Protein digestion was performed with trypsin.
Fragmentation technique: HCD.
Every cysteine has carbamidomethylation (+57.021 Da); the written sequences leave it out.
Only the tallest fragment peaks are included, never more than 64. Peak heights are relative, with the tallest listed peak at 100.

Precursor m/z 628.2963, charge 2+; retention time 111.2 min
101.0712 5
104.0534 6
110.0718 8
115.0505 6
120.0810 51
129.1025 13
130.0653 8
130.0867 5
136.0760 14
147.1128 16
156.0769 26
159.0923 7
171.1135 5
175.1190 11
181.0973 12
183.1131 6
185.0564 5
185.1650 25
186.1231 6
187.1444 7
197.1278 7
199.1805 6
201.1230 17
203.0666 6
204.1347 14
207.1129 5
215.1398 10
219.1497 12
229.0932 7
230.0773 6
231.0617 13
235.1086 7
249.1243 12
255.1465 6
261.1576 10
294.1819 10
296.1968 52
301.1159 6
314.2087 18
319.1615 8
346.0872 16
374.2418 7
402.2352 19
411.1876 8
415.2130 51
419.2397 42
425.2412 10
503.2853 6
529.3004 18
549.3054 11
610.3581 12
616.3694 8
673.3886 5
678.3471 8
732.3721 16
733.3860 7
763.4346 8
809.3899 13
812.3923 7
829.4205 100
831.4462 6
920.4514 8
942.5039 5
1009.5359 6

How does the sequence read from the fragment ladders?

A neutral mass of 1254.578 Da follows from the precursor at m/z 628.2963 with charge 2+.

y series read C-terminus first; origin at water plus a proton (19.018):
y1 147.1128: +128.0950 = K
y2 261.1576: +114.0448 = N
y3 374.2418: +113.0842 = L/I
y4 503.2853: +129.0435 = E
y5 616.3694: +113.0841 = L/I
y6 763.4346: +147.0652 = F
Gap between the last y ion and the whole peptide (MH+): 492.15 = an unread stretch

In the b series, reading runs from the N-terminus and begins at a proton (1.007):
b2 231.0617: +230.0544 = maybe D + D
b3 346.0872: +115.0255 = D

b 346.0872 plus y 763.4346 differs from the neutral mass plus two protons by 147.07 = F

These steps get as far as [230.0544 Da]DFFLELNK, leaving the gaps open. Any L could be I.

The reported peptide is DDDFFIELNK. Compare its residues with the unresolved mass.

DD accounts for the 230.0544 gap (calc. 230.054).
Its calculated mass is 1254.577 Da, and the precursor gives 1254.578.

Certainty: 0.99
Peaks accounted for:
m/z 120.0810: imm(F)
m/z 129.1025: y1-H2O
m/z 130.0867: y1-NH3
m/z 147.1128: y1
m/z 203.0666: a2
m/z 231.0617: b2
m/z 261.1576: y2
m/z 346.0872: b3
m/z 374.2418: y3
m/z 503.2853: y4
m/z 616.3694: y5
m/z 763.4346: y6